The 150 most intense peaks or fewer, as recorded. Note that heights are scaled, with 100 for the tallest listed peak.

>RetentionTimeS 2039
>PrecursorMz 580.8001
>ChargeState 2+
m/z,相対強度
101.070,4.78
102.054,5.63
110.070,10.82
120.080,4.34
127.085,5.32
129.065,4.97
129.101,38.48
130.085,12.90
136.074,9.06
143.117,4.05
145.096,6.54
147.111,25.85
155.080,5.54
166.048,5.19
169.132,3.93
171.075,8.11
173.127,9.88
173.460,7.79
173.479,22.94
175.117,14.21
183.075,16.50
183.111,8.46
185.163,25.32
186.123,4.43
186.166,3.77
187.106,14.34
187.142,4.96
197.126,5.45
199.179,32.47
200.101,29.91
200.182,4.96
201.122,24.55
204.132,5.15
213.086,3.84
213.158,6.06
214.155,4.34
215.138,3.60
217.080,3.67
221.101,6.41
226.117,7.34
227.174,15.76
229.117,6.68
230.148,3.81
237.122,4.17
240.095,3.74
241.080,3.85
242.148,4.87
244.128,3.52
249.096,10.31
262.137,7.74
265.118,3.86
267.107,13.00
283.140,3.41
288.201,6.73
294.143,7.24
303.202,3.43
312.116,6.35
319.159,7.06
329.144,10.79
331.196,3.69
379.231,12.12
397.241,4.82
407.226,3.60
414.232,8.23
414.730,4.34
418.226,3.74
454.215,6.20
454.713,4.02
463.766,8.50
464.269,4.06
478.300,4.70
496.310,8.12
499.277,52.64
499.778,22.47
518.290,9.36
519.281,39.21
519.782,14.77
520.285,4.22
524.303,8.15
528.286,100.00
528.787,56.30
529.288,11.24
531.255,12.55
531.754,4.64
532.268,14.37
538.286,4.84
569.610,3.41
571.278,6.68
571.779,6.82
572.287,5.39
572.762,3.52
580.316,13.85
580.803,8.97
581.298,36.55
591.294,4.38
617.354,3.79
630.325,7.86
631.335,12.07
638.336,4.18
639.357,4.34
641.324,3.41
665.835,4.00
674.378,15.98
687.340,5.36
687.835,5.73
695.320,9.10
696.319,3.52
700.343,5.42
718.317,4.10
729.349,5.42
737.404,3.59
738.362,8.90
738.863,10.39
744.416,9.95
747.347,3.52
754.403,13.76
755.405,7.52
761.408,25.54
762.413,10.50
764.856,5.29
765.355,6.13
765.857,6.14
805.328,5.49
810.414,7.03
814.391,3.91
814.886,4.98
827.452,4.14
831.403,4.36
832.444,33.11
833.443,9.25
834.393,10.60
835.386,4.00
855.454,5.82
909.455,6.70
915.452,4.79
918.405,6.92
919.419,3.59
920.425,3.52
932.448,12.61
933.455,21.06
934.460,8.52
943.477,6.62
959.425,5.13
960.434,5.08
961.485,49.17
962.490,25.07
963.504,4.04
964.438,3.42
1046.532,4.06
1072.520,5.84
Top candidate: AQEASGVTELR
ID confidence: 99%
Elemental formula: C47H81N15O19; Calculated monoisotopic mass: 1159.5833 Da; Error: +2.0 ppm; Share of listed intensity explained: 19%; Cleavages seen: 8 of 10; Observed mass: 1159.586 Da; Order not shown by the fragments: A1-Q2, T8-E9
Fragment annotation: 961.49 y9 | 832.44 y8 | 200.10 b2 | 761.41 y7 | 962.49 y9 13C | 183.08 b2-NH3 | 674.38 y6 | 175.12 y1 | 329.14 b3 | 762.41 y7 13C | 518.29 y4 | 833.44 y8 13C | 288.20 y2 | 943.48 y9-H2O | 312.12 b3-NH3 | 1072.52 y10-NH3 | 102.05 imm(E) | 101.07 imm(Q) | 617.35 y5

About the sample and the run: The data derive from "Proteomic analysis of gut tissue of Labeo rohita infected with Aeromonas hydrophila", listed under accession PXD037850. The sample under study is from Labeo rohita. Recorded for this sample: material: intestine tissue; treatment: vehicle (PBS injection); time: 48 hours post infection. enzyme=trypsin. Tandem mass spectra were obtained on Orbitrap Fusion by means of HCD fragmentation.